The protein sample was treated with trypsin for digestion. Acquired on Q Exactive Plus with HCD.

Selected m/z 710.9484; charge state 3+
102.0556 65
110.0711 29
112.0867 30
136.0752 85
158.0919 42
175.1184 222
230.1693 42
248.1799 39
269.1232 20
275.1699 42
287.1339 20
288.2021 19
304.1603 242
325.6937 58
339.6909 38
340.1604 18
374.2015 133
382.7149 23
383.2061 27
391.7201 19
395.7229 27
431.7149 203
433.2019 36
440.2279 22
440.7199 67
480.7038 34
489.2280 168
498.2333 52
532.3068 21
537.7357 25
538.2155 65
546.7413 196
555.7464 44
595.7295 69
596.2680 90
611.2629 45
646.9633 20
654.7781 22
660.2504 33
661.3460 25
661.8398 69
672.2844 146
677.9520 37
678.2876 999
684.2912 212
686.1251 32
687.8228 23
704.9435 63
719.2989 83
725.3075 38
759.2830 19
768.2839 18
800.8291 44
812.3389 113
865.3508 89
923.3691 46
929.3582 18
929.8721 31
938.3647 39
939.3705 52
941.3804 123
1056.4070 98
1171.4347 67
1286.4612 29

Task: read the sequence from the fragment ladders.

Precursor record: m/z 710.9484 | charge 3+ | neutral mass 2129.823 Da.

y-ion series, C-terminus onward, starting at 19.018 (water plus a proton):
y1 175.1184: +156.1006 = R
y2 304.1603: +129.0419 = E
y3 433.2019: +129.0416 = E
y4 596.2680: +163.0661 = Y
y5 725.3075: +129.0395 = E
y6 812.3389: +87.0314 = S
y7 941.3804: +129.0415 = E
y8 1056.4070: +115.0266 = D
y9 1171.4347: +115.0277 = D
y10 1286.4612: +115.0265 = D
Last y ion to MH+: 844.37 = an unresolved gap

So far the sequence reads [844.37]DDDESEYEER, with masses in place of the unread parts.

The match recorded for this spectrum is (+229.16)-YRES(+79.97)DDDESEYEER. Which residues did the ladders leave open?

844.37 Da is (+229.16)-YRES(+79.97), whose residues add up to 844.368.
Total: 2129.827 Da calculated, 2129.823 Da from the precursor.

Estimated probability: 99%
Assignments:
102.0556: imm. E
112.0867: imm. R-NH3
136.0752: imm. Y
158.0919: y1-NH3+
175.1184: y1+
230.1693: tag ion
275.1699: b2++
287.1339: y2-NH3+
304.1603: y2+
339.6909: b3++
374.2015: b4-H3PO4++
431.7149: b5-H3PO4++
433.2019: y3+
480.7038: b5++
489.2280: b6-H3PO4++
532.3068: b2-NH3+
538.2155: b6++
546.7413: b7-H3PO4++
595.7295: b7++
596.2680: y4+
611.2629: b8-H3PO4++
654.7781: b9-H3PO4++
660.2504: b8++
661.3460: b3-NH3+
678.2876: precursor-H3PO4+++
704.9435: precursor-H2O+++
719.2989: b10-H3PO4++
725.3075: y5+
759.2830: b10-H2O++
768.2839: b10++
800.8291: b11-H3PO4++
812.3389: y6+
865.3508: b12-H3PO4++
923.3691: y7-H2O+
929.8721: b13-H3PO4++
941.3804: y7+
1056.4070: y8+
1171.4347: y9+
1286.4612: y10+